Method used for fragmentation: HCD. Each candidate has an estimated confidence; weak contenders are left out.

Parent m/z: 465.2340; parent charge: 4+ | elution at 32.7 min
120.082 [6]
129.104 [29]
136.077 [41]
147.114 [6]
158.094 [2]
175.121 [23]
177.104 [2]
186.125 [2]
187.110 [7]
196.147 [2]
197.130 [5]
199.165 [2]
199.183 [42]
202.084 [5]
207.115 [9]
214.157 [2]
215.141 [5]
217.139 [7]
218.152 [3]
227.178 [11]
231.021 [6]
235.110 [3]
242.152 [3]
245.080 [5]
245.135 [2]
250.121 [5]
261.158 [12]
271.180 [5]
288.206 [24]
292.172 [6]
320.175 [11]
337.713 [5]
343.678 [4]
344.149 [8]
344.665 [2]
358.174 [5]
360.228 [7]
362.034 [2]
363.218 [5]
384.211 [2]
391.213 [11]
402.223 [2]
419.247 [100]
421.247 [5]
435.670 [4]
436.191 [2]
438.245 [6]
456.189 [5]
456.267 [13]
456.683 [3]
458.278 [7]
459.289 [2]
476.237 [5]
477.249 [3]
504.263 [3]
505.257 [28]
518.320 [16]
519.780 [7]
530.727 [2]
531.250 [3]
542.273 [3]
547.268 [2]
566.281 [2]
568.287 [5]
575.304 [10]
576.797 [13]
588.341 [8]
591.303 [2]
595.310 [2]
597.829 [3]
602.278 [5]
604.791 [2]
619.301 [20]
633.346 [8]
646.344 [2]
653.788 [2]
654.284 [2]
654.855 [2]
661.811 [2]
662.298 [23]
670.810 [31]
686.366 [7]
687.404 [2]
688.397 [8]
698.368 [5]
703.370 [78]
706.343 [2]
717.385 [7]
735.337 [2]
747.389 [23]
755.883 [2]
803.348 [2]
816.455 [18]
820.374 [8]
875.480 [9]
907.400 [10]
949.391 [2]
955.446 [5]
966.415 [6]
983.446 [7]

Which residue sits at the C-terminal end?
R = arginine.

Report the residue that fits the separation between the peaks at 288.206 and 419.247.
Subtraction gives 131.041, which matches the residue mass of methionine (M) (131.040).

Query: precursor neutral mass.
Mass (neutral) 1856.907 Da, computed as (m/z − 1.00728) × 4.

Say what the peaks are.
y1 175.121, y2 288.206, y3 419.247, y4 518.320, y5 633.346, y6 747.389, y7 875.480, y7++ 438.245, y8++ 519.780, y9++ 576.797, b2 320.175, b3 391.213, b4 505.257, b5 619.301, b7 820.374, b8 983.446, b11++ 670.810, y1-NH3 158.094, y2-NH3 271.180, y3-NH3 402.223, y9-NH3++ 568.287, b5-NH3 602.278, b6-H2O++ 344.665, b7-NH3 803.348, b8-NH3 966.415, b9-H2O++ 547.268, b11-NH3++ 662.298, a3 363.218, a5 591.303, a8 955.446, NS internal 202.084, YA-CO internal 207.115, MI-CO internal 217.139, YA internal 235.110, MI internal 245.135, KND internal 358.174, imm Y 136.077

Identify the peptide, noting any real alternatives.
- RYANNSNYKNDVMIR (secure)

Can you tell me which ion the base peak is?
Assignment for m/z 419.247: y3, i.e. the last 3 residues (MIR), charge 1+.

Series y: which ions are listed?
y1, y2, y3, y4, y5, y6, y7, y8 and y9.